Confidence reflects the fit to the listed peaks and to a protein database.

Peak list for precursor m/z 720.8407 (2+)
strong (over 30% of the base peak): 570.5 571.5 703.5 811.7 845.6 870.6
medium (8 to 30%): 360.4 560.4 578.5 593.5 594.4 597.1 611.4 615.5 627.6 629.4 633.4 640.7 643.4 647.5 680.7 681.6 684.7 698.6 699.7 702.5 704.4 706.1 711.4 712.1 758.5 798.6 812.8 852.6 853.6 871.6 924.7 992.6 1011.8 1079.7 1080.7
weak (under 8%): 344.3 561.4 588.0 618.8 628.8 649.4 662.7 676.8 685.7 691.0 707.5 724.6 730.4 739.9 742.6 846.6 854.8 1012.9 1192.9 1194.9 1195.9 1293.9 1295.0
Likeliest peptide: FTLSFSDPNEQR
Probability: 99%
Other candidates: none found
Mods: none; Formula: C63H93N17O22; Precursor error: -0.9 ppm; Matched intensity: 22%
Labelled peaks:
b3-H2O	344.3
b5-H2O	578.5
y10-H2O++	588.0
y10++	597.1
y5	643.4
y11++	647.5
precursor-H2O++	712.1
y6	758.5
b7	798.6
y7	845.6
y7 iso1	846.6
y8	992.6
y9	1079.7

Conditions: Species sampled: Canis lupus familiaris. Cleavage enzyme: trypsin. Spectra were acquired by CID fragmentation; the instrument was LTQ Orbitrap Elite. Low-resolution MS/MS; allow 0.5 m/z on fragment masses.